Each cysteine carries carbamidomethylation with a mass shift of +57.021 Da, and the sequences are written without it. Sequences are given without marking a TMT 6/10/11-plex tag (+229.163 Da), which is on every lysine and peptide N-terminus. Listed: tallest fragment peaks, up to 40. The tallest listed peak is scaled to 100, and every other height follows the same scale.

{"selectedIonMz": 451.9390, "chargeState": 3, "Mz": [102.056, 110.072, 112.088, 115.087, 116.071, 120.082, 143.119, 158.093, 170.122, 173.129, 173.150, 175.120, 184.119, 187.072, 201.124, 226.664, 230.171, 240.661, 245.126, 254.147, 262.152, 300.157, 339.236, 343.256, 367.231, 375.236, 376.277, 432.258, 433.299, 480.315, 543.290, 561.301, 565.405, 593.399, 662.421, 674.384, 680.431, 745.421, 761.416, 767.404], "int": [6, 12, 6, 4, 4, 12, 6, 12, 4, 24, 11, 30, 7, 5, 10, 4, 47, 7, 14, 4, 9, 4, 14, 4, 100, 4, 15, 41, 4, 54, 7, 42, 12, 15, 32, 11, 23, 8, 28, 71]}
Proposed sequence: HLLSIEGLSR [firm]
Modified residues: only the fixed ones
Calculated mass: 1352.7979 Da
Cleavages seen: 9 of 9
Protein match: Aspartate carbamoyltransferase catalytic subunit (pyrB, Q0K7N2)
Organism: Cupriavidus necator
Measured neutral mass: 1352.795 Da
Peak identities: [(102.056, "imm E"), (110.072, "imm H"), (112.088, "imm R-NH3"), (158.093, "y1-NH3"), (173.129, "internal-LS-CO"), (175.120, "y1"), (184.119, "b1++"), (187.072, "internal-EG"), (201.124, "internal-LS"), (230.171, "tag ion"), (240.661, "b2++"), (245.126, "y2-NH3"), (262.152, "y2"), (300.157, "internal-IEG"), (339.236, "a1"), (367.231, "b1"), (375.236, "y3"), (432.258, "y4"), (480.315, "b2"), (543.290, "y5-H2O"), (561.301, "y5"), (565.405, "a3"), (593.399, "b3"), (662.421, "b4-H2O"), (674.384, "y6"), (680.431, "b4"), (761.416, "y7")]

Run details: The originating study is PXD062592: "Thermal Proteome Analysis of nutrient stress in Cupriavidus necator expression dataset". In terms of species, the sample is from Cupriavidus necator H16. Digested with trypsin. Instrument of acquisition: Q Exactive. The peak lists were processed by MaxQuant, which moves fragments of known charge to their 1+ m/z.